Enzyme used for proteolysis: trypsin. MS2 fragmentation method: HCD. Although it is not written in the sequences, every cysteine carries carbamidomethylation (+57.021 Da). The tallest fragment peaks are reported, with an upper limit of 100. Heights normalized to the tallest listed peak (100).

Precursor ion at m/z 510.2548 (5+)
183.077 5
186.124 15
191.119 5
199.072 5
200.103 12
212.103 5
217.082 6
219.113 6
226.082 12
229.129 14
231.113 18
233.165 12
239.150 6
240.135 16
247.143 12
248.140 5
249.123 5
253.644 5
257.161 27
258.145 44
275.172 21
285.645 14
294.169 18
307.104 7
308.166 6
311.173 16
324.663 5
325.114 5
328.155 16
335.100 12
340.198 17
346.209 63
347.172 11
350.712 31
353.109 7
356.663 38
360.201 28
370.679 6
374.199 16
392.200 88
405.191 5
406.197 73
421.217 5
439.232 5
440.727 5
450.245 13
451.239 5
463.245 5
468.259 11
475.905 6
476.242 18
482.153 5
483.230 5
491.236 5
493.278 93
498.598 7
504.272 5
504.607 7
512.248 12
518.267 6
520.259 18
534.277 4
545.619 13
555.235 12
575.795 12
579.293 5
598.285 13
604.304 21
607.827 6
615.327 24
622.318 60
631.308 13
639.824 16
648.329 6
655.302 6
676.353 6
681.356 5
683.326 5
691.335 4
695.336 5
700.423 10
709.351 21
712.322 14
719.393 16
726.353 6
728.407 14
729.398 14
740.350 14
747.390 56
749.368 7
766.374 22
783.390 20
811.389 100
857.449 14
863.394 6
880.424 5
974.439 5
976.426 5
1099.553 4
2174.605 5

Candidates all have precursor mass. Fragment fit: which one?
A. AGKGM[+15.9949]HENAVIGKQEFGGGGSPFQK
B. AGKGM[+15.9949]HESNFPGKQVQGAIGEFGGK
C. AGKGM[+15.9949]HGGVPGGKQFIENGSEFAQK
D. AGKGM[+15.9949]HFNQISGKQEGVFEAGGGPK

Answer: C (AGKGM[+15.9949]HGGVPGGKQFIENGSEFAQK). Matched b and y ion counts: 6 for A, 3 for B, 21 for C and 4 for D.

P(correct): 99%
Ions assigned: int GK = 186.124; int FA-CO = 191.119; int SE-H2O = 199.072; int AQ = 200.103; int PGG = 212.103; int SE = 217.082; int FA = 219.113; b5++ = 231.113; b3-H2O = 239.150; b3-NH3 = 240.135; y4++ = 247.143; b3 = 257.161; y2-NH3 = 258.145; y2 = 275.172; int GGVP = 311.173; b7++ = 328.155; int PGGK = 340.198; y3 = 346.209; int FAQ = 347.172; b8++ = 356.663; b9++ = 406.197; int PGGKQ = 468.259; b15+++ = 475.905; b11++ = 483.230; y4 = 493.278; b6-CH4SO = 534.277; b13++ = 575.795; b6 = 598.285; y5-H2O = 604.304; int PGGKQF = 615.327; y5 = 622.318; b14-NH3++ = 631.308; b14++ = 639.824; b7 = 655.302; y6-H2O = 691.335; y6 = 709.351; b8 = 712.322; b9-CH4SO = 747.390; y7 = 766.374; y14-NH3++ = 783.390; b9 = 811.389; y8-NH3 = 863.394; y8 = 880.424